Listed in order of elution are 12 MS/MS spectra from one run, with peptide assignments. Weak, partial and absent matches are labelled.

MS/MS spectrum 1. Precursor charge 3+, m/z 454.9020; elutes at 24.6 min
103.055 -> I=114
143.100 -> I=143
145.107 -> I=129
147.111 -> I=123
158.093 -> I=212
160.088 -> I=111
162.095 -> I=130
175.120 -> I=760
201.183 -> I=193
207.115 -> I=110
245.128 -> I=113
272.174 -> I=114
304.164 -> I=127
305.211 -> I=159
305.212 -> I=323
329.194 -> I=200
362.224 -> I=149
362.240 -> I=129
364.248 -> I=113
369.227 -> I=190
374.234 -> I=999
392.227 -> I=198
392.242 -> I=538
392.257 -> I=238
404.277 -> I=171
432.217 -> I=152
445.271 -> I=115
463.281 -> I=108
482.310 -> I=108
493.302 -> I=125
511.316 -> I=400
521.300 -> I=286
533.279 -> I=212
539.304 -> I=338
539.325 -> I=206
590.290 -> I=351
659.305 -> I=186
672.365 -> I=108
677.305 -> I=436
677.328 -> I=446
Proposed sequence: [iTRAQ8plex]-SFFSGTQER
Chance of being right: 99%
Fragment annotation: 175.120 y1; 392.242 b1; 677.328 y6; 511.316 a2; 590.290 y5; 539.304 b2; 305.212 whole tag; 521.300 b2-H2O; 158.093 y1-NH3; 659.305 y6-H2O; 432.217 y3; 304.164 y2; 364.248 a1

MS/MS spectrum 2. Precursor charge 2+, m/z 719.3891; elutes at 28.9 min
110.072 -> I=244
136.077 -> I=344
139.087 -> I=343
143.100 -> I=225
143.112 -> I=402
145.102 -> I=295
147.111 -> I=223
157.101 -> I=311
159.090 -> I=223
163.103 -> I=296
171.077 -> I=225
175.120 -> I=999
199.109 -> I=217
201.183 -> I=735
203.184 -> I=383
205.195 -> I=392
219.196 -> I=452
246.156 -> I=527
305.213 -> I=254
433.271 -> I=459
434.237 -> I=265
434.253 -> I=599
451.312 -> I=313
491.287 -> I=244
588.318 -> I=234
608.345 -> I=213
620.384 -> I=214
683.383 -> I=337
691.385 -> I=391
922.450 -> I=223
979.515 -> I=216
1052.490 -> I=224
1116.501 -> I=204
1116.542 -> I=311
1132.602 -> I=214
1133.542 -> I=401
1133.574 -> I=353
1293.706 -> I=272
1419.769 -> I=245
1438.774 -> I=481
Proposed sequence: [iTRAQ8plex]-QQTMELLDR
Chance of being right: 70%
Fragment annotation: 175.120 y1; 433.271 b1; 305.213 whole tag; 922.450 b5

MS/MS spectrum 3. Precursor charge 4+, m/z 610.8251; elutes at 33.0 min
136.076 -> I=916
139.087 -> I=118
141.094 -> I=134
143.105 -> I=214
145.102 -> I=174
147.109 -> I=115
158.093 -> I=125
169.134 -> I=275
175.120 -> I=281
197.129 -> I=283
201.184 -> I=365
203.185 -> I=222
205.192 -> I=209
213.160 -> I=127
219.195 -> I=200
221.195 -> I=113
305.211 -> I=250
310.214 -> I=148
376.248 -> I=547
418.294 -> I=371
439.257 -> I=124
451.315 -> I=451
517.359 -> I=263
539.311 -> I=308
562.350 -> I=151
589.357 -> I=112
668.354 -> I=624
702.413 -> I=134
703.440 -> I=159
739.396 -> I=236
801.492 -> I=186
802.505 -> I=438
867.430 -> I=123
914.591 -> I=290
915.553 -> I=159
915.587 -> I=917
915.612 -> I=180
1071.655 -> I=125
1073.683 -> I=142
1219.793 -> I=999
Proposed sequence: [iTRAQ8plex]-AYEAQTEPVLEYYQK[iTRAQ8plex]
Chance of being right: 90%
Fragment annotation: 136.076 Imm-Y; 668.354 b3; 376.248 b1; 451.315 y1; 539.311 b2; 305.211 whole tag; 739.396 b4; 562.350 y2-NH3

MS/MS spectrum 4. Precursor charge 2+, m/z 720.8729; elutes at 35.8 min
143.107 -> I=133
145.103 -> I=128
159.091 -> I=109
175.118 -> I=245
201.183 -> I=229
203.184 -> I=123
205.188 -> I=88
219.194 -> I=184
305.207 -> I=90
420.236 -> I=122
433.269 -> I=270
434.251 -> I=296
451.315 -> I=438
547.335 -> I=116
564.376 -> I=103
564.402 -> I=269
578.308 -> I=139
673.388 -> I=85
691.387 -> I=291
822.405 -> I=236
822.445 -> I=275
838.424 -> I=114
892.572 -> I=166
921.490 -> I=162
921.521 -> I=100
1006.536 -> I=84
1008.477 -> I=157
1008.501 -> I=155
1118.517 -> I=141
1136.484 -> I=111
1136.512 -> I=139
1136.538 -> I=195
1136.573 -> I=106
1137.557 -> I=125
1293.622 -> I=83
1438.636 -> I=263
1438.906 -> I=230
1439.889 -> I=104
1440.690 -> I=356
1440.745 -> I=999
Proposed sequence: [iTRAQ8plex]-QFEEIWER
Chance of being right: 90%
Fragment annotation: 1440.745 precursor; 433.269 b1; 175.118 y1; 1008.477 y7; 838.424 b4; 159.091 Imm-W

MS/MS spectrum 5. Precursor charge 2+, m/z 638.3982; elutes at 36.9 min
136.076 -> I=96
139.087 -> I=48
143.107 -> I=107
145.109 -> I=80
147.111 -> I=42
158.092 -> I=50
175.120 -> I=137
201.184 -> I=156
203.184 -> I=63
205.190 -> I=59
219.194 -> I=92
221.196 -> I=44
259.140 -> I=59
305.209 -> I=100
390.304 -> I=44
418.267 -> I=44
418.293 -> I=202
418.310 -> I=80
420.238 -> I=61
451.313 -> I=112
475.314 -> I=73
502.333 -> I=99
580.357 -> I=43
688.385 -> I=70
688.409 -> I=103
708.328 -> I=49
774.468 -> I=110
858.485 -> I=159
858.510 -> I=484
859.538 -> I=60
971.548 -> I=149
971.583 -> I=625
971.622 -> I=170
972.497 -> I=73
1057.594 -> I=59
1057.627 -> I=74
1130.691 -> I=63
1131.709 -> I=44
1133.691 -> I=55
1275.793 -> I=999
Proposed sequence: [iTRAQ8plex]-IGIGELITR
Chance of being right: 99%
Fragment annotation: 1275.793 precursor; 858.510 y8; 418.293 b1; 175.120 y1; 774.468 b5; 688.409 y6; 502.333 y4; 475.314 b2; 259.140 y2-NH3; 158.092 y1-NH3; 390.304 a1

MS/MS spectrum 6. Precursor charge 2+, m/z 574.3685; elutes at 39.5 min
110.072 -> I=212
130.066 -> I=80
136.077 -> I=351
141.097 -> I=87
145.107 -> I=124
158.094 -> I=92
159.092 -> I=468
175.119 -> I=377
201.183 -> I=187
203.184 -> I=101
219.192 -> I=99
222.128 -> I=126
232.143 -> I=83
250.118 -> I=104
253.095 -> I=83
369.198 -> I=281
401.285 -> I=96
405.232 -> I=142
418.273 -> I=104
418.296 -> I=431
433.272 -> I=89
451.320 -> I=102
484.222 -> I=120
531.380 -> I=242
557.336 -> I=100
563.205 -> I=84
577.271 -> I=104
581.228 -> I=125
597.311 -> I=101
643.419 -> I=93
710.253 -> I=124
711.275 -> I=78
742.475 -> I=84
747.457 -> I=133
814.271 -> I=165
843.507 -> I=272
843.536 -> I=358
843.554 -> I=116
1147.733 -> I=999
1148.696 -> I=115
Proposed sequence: [iTRAQ8plex]-LLESLIR
Chance of being right: 35%
Could also be: [iTRAQ8plex]-TVLELLR, 25%
The fragments do not clearly separate these candidates.
Fragment annotation, assuming the first: 1147.733 precursor; 418.296 b1; 175.119 y1; 531.380 b2; 747.457 b4; 401.285 y3; 158.094 y1-NH3

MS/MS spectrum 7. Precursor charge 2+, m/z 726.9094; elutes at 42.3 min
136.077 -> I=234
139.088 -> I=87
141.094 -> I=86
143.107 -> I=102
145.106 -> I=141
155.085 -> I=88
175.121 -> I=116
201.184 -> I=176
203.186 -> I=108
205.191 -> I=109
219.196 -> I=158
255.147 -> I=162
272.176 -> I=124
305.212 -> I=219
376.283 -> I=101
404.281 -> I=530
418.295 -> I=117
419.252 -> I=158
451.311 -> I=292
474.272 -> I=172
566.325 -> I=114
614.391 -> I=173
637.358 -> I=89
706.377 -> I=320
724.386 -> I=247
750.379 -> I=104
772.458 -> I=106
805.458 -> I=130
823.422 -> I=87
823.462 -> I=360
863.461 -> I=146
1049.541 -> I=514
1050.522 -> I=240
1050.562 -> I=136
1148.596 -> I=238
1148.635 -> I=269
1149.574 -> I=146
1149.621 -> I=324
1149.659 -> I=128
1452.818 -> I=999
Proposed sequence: [iTRAQ8plex]-VWLFETTPR
Chance of being right: 99%
Fragment annotation: 1452.818 precursor; 404.281 b1; 1049.541 y8; 305.212 whole tag; 474.272 y4; 255.147 y2-NH3; 863.461 y7; 272.176 y2; 175.121 y1; 750.379 y6; 376.283 a1

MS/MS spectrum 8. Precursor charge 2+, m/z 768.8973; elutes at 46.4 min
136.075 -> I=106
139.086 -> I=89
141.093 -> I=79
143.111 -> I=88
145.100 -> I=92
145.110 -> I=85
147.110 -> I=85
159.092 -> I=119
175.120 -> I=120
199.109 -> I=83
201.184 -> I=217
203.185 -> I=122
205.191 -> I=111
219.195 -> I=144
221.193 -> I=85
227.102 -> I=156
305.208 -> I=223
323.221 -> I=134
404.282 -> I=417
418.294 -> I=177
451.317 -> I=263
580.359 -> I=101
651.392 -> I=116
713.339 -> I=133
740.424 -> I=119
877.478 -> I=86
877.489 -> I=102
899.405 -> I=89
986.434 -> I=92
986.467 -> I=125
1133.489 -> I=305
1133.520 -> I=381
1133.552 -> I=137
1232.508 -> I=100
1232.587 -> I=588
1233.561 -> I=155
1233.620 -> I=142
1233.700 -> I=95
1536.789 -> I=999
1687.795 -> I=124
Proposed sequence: [iTRAQ8plex]-VFSWGFGGYGR
Chance of being right: 99%
Fragment annotation: 1536.789 precursor; 404.282 b1; 1133.520 y10; 713.339 y7; 175.120 y1; 159.092 Imm-W; 136.075 Imm-Y; 899.405 y8

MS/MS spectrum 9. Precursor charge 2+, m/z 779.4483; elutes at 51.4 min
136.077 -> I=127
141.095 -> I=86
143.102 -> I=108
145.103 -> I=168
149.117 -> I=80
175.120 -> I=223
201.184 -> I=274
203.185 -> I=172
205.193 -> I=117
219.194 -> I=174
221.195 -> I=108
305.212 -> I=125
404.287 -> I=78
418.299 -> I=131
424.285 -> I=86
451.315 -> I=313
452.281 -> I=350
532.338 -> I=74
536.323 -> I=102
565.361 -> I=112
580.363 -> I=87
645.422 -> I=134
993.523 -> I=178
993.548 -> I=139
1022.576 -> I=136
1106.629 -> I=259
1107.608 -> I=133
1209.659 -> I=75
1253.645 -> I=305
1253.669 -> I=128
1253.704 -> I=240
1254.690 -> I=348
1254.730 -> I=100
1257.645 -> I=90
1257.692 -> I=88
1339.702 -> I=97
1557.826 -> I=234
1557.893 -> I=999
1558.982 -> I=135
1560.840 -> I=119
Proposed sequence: [iTRAQ8plex]-FLSQLEITFR
Chance of being right: 90%
Fragment annotation: 1557.893 precursor; 452.281 b1; 1106.629 y9; 175.120 y1; 993.548 y8; 1022.576 b6; 305.212 whole tag; 565.361 b2; 536.323 y4; 424.285 a1

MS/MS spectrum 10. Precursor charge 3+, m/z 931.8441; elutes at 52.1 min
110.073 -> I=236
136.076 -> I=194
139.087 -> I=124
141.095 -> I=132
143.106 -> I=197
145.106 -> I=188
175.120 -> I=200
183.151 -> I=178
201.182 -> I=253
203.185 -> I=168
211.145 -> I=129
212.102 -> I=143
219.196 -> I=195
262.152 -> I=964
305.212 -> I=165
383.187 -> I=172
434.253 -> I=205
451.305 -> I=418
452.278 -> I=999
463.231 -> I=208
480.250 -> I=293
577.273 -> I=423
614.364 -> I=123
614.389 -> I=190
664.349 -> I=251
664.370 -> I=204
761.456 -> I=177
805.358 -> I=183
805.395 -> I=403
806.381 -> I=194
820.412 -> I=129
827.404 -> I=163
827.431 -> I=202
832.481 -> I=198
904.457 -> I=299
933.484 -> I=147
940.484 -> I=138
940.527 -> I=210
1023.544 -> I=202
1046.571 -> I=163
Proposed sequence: [iTRAQ8plex]-FPDYLTISPPIGDLQAFYK[iTRAQ8plex]
Chance of being right: 90%
Fragment annotation: 452.278 b1; 480.250 int PPIGD; 940.527 b5; 664.370 b3; 827.431 b4; 1023.544 b6-H2O; 832.481 y4; 136.076 Imm-Y; 614.389 y2; 761.456 y3; 305.212 whole tag

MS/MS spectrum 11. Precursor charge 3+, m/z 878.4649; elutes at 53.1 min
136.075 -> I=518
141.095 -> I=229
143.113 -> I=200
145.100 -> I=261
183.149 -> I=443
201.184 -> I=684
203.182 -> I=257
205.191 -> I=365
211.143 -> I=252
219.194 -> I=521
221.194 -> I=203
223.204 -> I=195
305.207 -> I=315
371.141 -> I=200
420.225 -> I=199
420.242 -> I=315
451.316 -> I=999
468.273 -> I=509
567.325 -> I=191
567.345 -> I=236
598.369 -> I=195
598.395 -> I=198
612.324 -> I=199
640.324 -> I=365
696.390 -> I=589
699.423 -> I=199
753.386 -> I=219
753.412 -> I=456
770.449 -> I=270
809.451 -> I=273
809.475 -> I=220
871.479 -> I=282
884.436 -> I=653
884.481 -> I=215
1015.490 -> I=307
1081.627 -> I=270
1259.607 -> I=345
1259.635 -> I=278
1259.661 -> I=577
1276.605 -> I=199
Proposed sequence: [iTRAQ8plex]-YVELSTFDIASDAFATFK[iTRAQ8plex]
Chance of being right: 90%
Fragment annotation: 451.316 y1; 696.390 b3; 136.075 Imm-Y; 468.273 b1; 1259.635 b8; 567.345 b2; 809.475 b4; 699.423 y3; 598.395 y2

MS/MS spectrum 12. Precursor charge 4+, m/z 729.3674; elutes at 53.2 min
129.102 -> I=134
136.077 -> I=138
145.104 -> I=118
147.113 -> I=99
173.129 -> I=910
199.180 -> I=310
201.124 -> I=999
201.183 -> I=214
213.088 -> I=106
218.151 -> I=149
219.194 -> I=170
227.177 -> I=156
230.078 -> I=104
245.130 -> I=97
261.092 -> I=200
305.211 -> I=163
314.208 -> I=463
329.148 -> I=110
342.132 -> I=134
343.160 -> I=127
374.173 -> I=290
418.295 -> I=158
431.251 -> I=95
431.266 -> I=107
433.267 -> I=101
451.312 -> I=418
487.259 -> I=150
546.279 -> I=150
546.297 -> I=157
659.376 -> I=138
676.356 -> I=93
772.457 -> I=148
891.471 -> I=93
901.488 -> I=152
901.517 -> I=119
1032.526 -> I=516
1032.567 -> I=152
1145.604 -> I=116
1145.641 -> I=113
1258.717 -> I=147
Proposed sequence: [iTRAQ8plex]-QQDSQPDEVMDVLEMVESVK[iTRAQ8plex]
Chance of being right: 60%
Fragment annotation: 451.312 y1; 305.211 whole tag; 433.267 b1; 676.356 b3

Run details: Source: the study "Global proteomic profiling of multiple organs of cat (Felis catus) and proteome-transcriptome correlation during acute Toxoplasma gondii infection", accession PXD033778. The sample was obtained from Felis catus. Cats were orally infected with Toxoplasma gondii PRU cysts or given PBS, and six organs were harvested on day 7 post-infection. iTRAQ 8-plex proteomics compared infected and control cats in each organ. Experimental condition: time: 7 days post-infection. Enzymatic digestion was performed using trypsin. Analysis was carried out on TripleTOF 5600.